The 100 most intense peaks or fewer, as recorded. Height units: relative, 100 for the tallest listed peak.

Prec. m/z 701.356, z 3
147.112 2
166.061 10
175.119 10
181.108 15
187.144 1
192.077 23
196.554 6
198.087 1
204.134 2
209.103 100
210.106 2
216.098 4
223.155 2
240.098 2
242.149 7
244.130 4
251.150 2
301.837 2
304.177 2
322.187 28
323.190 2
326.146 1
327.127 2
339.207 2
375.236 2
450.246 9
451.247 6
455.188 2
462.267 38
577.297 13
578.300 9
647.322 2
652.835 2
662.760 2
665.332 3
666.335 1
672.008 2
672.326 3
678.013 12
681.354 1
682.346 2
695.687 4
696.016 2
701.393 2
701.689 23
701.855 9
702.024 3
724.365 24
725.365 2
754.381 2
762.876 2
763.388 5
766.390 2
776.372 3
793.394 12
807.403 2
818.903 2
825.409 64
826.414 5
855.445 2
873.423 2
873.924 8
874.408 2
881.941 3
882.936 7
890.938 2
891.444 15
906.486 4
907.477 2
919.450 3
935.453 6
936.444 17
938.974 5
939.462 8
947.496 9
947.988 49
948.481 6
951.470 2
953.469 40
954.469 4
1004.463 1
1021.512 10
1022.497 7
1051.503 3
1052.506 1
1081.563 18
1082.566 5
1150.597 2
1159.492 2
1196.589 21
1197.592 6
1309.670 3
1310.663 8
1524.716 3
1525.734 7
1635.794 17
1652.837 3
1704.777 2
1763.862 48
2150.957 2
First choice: AHIQQSQLDKQTFDSSIR (confidence 0.99)
Mods: none
Formula: C89H144N28O31
Explained intensity: 69%
Bonds covered: 15 of 17
Protein: Meiotically up-regulated gene 190 protein (SMACR_08500, A0A8S8ZN06)
Location: 752-769
Order not fixed by the main ion series: A1-H2, S16-I17
Interpreted peaks:
209.103: b2
825.409: y7
1763.862: y15-NH3
953.469: y8
462.267: y4
322.187: b3
724.365: y6
1196.589: y10
1081.563: y9
936.444: y8-NH3
1635.794: y14-NH3
181.108: a2
577.297: y5
793.394: b7
175.119: y1
1021.512: b9
947.496: y16++
578.300: y5 M+1
450.246: b4
242.149: internal IQ
935.453: y8-H2O
1197.592: y10 M+1
938.974: y16-NH3++
763.388: b13++
1082.566: y9 M+1
826.414: y7 M+1
244.130: internal DK
695.687: precursor-NH3+++
216.098: internal QS
906.486: b8
954.469: y8 M+1
1652.837: y14
1309.670: y11
665.332: b6
776.372: b7-NH3
881.941: y15-H2O++
251.150: internal HI
223.155: internal HI-CO
210.106: b2 M+1
762.876: y13++
323.190: b3 M+1
375.236: y3
890.938: y15++
696.016: precursor-NH3+++ M+1
754.381: b13-H2O++
807.403: y7-H2O
725.365: y6 M+1
647.322: b6-H2O
304.177: b3-H2O
666.335: b6 M+1
681.354: b12-NH3++
1004.463: b9-NH3
198.087: internal QS-H2O

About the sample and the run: The sample derives from Sordaria macrospora. The sample: strain: R19027 (wild type); genotype: wild type; genome: PRJNA391581; material: mycelium; time: 7 days; medium: BMM liquid medium; method: trypsin digestion, pH 8. The enzyme used for digestion was trypsin.